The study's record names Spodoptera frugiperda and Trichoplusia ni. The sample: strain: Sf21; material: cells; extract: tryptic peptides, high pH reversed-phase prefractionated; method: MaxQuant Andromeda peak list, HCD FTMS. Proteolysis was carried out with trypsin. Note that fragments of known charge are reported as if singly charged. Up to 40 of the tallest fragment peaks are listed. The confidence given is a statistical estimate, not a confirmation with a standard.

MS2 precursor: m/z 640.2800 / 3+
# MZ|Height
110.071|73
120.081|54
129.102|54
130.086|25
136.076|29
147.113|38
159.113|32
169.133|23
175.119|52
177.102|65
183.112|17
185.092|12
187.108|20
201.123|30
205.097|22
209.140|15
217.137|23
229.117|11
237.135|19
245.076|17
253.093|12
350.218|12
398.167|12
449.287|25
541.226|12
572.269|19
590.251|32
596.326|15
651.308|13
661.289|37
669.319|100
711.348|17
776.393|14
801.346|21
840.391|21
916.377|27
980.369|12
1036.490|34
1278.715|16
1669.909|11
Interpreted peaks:
175.119 y1 +R
590.251 y5
661.289 y6 +A
980.369 y9 +DGM[+15.9949]
237.135 b2 +HV
350.218 b3 +L
449.287 b4 +V
596.326 b5 +M[+15.9949]
711.348 b6 +D
840.391 b7 +E
801.346 y8-CH4SO
916.377 y9-CH4SO
776.393 b7-CH4SO
209.140 a2
110.071 imm. H
Putative IDs: {"HVLVM[+15.9949]DEVDGM[+15.9949]AGNEDR": "very high, 99%"}
PTMs: oxidation on M5 and oxidation on M11
Formula: C76H123N23O31S2
Intensity explained: 36%